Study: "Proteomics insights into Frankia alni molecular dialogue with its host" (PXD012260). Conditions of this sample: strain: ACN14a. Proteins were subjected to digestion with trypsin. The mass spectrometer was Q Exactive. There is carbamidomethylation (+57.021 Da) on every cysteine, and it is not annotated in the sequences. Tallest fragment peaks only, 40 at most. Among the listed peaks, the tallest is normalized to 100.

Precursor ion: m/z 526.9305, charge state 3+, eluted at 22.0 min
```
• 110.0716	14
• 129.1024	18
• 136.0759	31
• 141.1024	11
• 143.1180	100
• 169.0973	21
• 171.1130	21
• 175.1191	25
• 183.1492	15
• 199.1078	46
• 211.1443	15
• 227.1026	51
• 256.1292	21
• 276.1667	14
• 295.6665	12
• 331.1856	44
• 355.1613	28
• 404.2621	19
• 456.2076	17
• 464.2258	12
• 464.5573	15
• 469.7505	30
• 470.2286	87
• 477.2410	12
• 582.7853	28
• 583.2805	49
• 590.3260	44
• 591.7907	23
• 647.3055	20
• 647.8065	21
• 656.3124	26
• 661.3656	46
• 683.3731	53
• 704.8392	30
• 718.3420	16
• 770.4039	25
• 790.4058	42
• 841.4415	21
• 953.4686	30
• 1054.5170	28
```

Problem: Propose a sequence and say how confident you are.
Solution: GLPEQTYEAGEKTR - 99%

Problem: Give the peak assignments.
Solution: {"a2": 143.1180, "y12^3+": 470.2286, "PE internal": 227.1026, "y10-17^2+": 583.2805, "PE-28 internal": 199.1078, "y6": 661.3656, "y6^2+": 331.1856, "y5": 590.3260, "y7": 790.4058, "imm Y": 136.0759, "y8": 953.4686, "y12^2+": 704.8392, "PEQ internal": 355.1613, "y9": 1054.5170, "y10-18^2+": 582.7853, "y11^2+": 656.3124, "y1": 175.1191, "y10^2+": 591.7907, "y11-18^2+ isotope": 647.8065, "b2": 171.1130, "y11-18^2+": 647.3055, "y3": 404.2621, "PEQT internal": 456.2076, "LP-28 internal": 183.1492, "LP internal": 211.1443, "y2": 276.1667, "y8^2+": 477.2410, "y5^2+": 295.6665}